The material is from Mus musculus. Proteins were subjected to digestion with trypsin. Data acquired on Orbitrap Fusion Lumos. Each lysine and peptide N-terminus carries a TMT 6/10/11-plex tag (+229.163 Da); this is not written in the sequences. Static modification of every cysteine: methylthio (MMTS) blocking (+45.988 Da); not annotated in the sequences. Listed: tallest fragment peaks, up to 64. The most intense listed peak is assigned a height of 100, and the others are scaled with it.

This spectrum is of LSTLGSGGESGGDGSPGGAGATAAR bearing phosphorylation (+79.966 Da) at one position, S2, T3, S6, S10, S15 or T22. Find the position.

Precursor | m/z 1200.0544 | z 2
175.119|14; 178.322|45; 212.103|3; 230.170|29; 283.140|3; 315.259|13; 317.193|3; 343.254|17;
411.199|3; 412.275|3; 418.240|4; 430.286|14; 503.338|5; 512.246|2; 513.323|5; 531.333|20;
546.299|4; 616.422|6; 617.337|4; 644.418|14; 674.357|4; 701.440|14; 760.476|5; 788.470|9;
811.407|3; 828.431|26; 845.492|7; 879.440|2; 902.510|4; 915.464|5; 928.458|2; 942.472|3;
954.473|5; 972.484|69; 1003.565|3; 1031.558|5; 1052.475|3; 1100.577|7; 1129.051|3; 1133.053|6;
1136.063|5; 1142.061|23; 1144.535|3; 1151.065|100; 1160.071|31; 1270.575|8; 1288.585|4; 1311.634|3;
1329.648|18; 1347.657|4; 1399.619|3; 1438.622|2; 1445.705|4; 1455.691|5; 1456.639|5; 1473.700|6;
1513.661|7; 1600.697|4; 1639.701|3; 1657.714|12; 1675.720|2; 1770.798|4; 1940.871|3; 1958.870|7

The assignment to S10 agrees with b6 at 788.470, b7 at 845.492 and b9 at 1031.558, while the assignment to S6 does not. Supporting ion data: y11 at 915.464, y12 at 972.484 and y14 at 1144.535. Fit: S10, not S15. On the basis of b3 at 531.333, b4 at 644.418 and b5 at 701.440, the site that fits is S10, not T3. The modified site is S10, giving LSTLGSGGES[Phospho]GGDGSPGGAGATAAR.

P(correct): 99%
Peak labels: 175.119 y1, 212.103 int PGG, 230.170 cleaved tag, 283.140 int PGGA, 315.259 a1, 317.193 y3, 343.254 b1, 411.199 int PGGAGA, 412.275 b2-18, 418.240 y4, 430.286 b2, 503.338 a3, 513.323 b3-18, 531.333 b3, 546.299 y6, 616.422 a4, 617.337 y7, 644.418 b4, 674.357 y8, 701.440 b5, 760.476 a6, 788.470 b6, 811.407 y10-17, 828.431 y10, 845.492 b7, 902.510 b8, 915.464 y11, 954.473 y12-18, 972.484 y12, 1003.565 a9, 1031.558 b9, 1100.577 b10-98, 1144.535 y14, 1151.065 prec-98^2, 1270.575 y16-98, 1329.648 b13-98, 1399.619 y17-98, 1456.639 y18-98, 1473.700 b15-98, 1513.661 y19-98, 1600.697 y20-98, 1657.714 y21-98, 1770.798 y22-98, 1958.870 y24-98